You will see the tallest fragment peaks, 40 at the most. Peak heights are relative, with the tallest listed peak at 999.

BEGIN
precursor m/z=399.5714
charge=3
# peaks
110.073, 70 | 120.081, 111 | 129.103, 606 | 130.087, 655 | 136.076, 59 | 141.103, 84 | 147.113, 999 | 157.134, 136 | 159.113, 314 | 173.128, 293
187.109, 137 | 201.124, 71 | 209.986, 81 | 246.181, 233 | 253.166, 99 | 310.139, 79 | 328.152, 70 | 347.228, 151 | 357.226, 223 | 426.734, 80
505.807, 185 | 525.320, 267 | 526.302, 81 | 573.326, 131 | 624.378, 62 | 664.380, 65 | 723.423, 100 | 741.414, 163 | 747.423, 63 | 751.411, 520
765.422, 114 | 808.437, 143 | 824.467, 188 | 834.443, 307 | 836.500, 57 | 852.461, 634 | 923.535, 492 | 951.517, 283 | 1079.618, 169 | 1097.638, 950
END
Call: VSIRPAPETVK
Match confidence: 99%
Competing matches: none
Monoisotopic mass: 1195.6925 Da
Precursor error: -0.1 ppm
Cleavages seen: 7 of 10
From protein: Complement C3 (C3, Q2UVX4)
Residues: 1364-1374
Precursor neutral mass: 1195.692 Da
Order taken from the database: I3-R4, P5-A6, P7-E8
Assigned peaks:
147.113,y1
246.181,y2
347.228,y3
573.326,y5
741.414,y7
505.807,y9^2
1097.638,y10
187.109,b2
624.378,b6
951.517,b9
129.103,y1-18
130.087,y1-17
1079.618,y10-18
159.113,a2
923.535,a9
173.128,internal-SI-28
201.124,internal-SI
310.139,internal-PET-18
328.152,internal-PET
357.226,internal-SIR

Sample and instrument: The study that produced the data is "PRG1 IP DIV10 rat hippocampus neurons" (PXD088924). The sample was taken from Rattus norvegicus. The enzyme used for digestion was trypsin. Acquisition was done on Q Exactive HF-X. These are deconvoluted peaks, so an ion of higher charge, the precursor included, can appear at its 1+ m/z.